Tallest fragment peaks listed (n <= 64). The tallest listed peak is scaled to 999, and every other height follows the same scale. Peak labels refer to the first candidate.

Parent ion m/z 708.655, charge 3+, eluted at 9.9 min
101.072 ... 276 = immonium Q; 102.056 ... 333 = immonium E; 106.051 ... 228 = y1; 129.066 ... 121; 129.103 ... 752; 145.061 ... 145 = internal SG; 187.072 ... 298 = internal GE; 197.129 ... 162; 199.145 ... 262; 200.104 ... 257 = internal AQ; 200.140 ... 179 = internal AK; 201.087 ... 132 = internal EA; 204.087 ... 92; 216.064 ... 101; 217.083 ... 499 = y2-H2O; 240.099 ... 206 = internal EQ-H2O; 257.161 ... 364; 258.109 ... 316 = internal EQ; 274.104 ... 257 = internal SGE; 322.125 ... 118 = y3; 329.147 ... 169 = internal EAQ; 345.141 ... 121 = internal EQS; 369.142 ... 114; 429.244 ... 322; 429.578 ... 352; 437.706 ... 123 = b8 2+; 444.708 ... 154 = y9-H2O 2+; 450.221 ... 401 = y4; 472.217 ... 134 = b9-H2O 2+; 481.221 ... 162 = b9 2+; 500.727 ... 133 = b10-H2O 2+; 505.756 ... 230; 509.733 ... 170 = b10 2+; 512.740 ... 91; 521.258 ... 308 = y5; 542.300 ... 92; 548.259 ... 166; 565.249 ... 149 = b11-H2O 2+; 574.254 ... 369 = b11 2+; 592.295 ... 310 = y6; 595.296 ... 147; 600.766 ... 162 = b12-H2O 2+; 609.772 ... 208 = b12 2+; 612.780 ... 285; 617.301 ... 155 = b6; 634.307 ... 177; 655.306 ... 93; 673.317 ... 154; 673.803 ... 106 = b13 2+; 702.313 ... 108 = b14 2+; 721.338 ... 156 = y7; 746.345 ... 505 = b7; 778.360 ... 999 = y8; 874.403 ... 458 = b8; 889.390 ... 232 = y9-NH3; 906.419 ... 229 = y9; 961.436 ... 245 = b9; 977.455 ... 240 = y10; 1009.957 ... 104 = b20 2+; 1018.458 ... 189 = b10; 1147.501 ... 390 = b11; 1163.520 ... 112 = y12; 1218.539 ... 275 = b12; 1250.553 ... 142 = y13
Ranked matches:
* GQRSSTEQSGEAQGEAAKSES (confidence 99%)
Chemical formula: C81H134N28O39
Monoisotopic mass: 2122.9363 Da
Share of listed intensity explained: 73%
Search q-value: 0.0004
Protein's organism: Mus musculus
Precursor neutral mass: 2122.943 Da
Order not shown by the fragments: G1-T6, S19-E20

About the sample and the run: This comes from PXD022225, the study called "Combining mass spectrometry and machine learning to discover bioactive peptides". The sample originates from Mus musculus. Experimental condition: material: brain; strain: C57BL/KS; genotype: Lepr db/+; health: lean control; time: age 15 weeks. Sample preparation did not include digestion with a protease. Fragmentation by HCD.